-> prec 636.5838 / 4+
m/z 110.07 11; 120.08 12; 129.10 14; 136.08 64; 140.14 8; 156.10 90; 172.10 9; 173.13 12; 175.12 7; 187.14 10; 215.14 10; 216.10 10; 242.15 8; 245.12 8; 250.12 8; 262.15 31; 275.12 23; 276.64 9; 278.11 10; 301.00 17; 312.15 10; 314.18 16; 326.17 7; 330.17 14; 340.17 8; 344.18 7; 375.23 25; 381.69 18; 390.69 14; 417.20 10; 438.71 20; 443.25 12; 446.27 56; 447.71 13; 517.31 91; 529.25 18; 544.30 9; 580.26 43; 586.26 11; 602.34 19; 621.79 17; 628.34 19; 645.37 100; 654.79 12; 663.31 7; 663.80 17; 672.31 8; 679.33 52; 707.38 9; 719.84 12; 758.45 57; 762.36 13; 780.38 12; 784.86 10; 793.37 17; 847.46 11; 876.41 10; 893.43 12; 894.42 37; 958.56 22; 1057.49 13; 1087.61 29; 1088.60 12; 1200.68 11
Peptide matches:
  HHAAYVTNYNATLEK[Lactyl]LQAAISR [90%]
Modified residues: lactylation on K15
Chemical formula: C112H175N33O35
Calculated monoisotopic mass: 2542.2928 Da
Error: +5.2 ppm
Backbone bonds with an ion: 19 of 21
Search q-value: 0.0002
Source protein: Superoxide dismutase (LOC113209492, A0A6J1SPH7)
Position in protein: 58-79
Precursor neutral mass: 2542.306 Da
Order not shown by the fragments: none
Fragment matches:
645.37 y6+
517.31 y5+
136.08 immonium Y
758.45 y7+
446.27 y4+
679.33 b6+
580.26 b5+
894.42 b8+
262.15 y2+
1087.61 y9+
375.23 y3+
275.12 b2+
958.56 y8+
438.71 b8-H2O++
628.34 y6-NH3+
381.69 b7-H2O++
529.25 b9++
621.79 b11++
663.80 b12-NH3++
793.37 b14++
314.18 y6-H2O++
330.17 int. EK[Lactyl]
390.69 b7++
1057.49 b9+
762.36 b7-H2O+
447.71 b8++
719.84 b13-H2O++
893.43 b15++
780.38 b7+
443.25 int. LEK[Lactyl]
110.07 immonium H
1200.68 y10+
586.26 b10++
215.14 int. TL
187.14 int. TL-CO
784.86 b14-NH3++
876.41 b8-H2O+
278.11 int. NY
216.10 int. TN
417.20 b4+
312.15 int. EK[Lactyl]-H2O
544.30 int. TLEK[Lactyl]
242.15 int. LQ
245.12 y2-NH3+
672.31 b12++
340.17 b6++
250.12 int. NY-CO
344.18 int. TLE
326.17 int. TLE-H2O
663.31 b12-H2O++
175.12 y1+

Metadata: Organism of origin: Frankliniella sp. BIOUG14947-G11. Recorded for this sample: material: whole insect; extract: anti-lactyllysine immunoaffinity enrichment. Enzymatic digestion was performed using trypsin. Fragment spectra were generated by HCD and measured on Q Exactive HF.